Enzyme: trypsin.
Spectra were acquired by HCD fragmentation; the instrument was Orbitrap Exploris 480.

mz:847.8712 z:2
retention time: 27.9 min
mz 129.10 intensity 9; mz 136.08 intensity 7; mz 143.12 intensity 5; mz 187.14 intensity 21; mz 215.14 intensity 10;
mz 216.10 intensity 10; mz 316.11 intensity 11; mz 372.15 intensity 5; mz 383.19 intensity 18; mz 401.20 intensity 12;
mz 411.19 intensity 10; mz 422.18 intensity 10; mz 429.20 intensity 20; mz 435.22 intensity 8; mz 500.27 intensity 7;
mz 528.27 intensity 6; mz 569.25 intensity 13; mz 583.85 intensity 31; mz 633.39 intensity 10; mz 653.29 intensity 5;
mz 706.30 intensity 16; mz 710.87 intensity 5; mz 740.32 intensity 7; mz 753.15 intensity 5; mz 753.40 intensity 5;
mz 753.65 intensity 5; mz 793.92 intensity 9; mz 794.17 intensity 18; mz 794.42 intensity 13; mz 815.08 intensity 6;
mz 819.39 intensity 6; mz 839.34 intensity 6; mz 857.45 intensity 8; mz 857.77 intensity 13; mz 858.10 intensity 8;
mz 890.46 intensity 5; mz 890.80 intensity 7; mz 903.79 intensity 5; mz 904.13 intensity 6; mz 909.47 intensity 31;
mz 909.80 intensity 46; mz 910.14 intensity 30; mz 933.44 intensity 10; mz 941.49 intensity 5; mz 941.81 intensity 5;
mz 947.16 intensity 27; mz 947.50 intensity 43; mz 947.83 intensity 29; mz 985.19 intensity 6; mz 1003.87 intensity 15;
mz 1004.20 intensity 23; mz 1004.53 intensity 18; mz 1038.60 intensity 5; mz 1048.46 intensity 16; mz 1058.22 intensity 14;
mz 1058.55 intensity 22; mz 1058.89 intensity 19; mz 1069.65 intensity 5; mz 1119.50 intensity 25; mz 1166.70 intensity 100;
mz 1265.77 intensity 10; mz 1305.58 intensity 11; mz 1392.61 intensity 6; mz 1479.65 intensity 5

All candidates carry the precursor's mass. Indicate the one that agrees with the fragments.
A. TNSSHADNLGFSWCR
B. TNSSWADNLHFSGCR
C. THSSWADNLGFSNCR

B fits best. The b and y ion matches total 6 for A, 13 for B and 0 for C.

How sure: 0.99
Peak annotations:
422.18 → y4
569.25 → y5
706.30 → y6
819.39 → y7
933.44 → y8
1048.46 → y9
1119.50 → y10
1305.58 → y11
653.29 → y11^2+
1392.61 → y12
1479.65 → y13
740.32 → y13^2+
216.10 → b2
372.15 → b4-18